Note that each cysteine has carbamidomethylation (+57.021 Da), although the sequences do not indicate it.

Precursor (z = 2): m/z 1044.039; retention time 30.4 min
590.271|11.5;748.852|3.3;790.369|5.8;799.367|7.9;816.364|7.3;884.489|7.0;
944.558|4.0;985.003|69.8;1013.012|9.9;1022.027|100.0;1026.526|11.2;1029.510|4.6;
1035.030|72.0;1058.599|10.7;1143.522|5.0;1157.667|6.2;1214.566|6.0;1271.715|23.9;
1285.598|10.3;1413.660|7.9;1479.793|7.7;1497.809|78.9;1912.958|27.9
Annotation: {"1497.809": "y14", "1035.030": "precursor-H2O(2+)", "985.003": "y18-NH3(2+)", "1912.958": "b18", "1271.715": "y12", "590.271": "b5", "1058.599": "y10", "1285.598": "b12", "1413.660": "b13", "1479.793": "y14-H2O", "816.364": "b7", "884.489": "y17(2+)", "1157.667": "y11", "1214.566": "b11", "1143.522": "b10", "944.558": "y9", "748.852": "b14-H2O(2+)"}
Call: TW(+31.99)GGRPENVNAAQTTLLAR
Probability: 85%
Cleavages seen: 10 of 18
Source protein: Fructose-bisphosphate aldolase 2, chloroplastic (FBA2, Q944G9)
Taxon: Arabidopsis thaliana
Observed mass: 2086.063 Da

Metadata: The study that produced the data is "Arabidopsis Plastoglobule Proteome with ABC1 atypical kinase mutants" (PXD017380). Sample from Arabidopsis thaliana. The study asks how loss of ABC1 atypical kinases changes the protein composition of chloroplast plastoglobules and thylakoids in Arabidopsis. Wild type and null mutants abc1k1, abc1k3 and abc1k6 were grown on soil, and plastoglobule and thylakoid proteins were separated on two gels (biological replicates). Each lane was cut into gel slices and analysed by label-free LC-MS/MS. Conditions of this sample: strain: Col-0; time: 2.5 weeks growth; medium: soil, 16 hour photoperiod. The sample was digested using trypsin. The experiment used Q Exactive as its mass spectrometer.